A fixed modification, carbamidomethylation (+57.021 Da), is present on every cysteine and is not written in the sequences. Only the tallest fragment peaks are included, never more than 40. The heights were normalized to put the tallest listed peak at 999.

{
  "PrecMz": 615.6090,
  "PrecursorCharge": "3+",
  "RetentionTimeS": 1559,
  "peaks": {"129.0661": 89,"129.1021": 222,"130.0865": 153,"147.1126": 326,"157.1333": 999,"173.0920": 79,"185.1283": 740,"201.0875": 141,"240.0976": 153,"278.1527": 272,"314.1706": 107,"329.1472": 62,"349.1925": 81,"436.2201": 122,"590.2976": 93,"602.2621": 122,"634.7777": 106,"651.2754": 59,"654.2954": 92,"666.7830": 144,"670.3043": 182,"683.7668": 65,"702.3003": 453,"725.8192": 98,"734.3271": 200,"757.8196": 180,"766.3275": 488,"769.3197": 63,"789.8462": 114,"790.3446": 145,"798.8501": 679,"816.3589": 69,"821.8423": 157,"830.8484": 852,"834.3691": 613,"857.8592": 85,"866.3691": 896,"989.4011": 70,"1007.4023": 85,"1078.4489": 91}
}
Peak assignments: [(147.1126, "y1"), (278.1527, "y2"), (349.1925, "y3"), (436.2201, "y4"), (654.2954, "y6"), (769.3197, "y7"), (602.2621, "y10^2"), (666.7830, "y11^2"), (702.3003, "y12^2"), (766.3275, "y13^2"), (830.8484, "y14^2"), (866.3691, "y15^2"), (185.1283, "b2"), (314.1706, "b3"), (129.1021, "y1-18"), (130.0865, "y1-17"), (590.2976, "y6-64"), (634.7777, "y11-64^2"), (670.3043, "y12-64^2"), (734.3271, "y13-64^2"), (757.8196, "y13-17^2"), (798.8501, "y14-64^2"), (821.8423, "y14-18^2"), (834.3691, "y15-64^2"), (857.8592, "y15-17^2"), (157.1333, "a2"), (173.0920, "AE-28 internal"), (201.0875, "AE internal"), (329.1472, "AEQ internal")]
Proposed sequence: LAEQAERYDDM(ox)ASAMK [0.99]
PTMs: oxidation on M11; Formula: C75H121N21O29S2; Monoisotopic mass: 1843.8080 Da; Precursor mass error: -1.6 ppm; Intensity explained: 89%; Neutral mass: 1843.805 Da; Order taken from the database: R7-D9, M11-A12

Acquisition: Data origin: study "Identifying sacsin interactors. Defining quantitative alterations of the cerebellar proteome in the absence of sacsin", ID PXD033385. Species listed for the study: Homo sapiens and Mus musculus. Recorded for this sample: strain: C57BL/6; material: cerebellum; genotype: wild type; extract: whole tissue lysate (8 M urea); method: Orbitrap Exploris 480. Digestion protease: trypsin. Ions fragmented via HCD.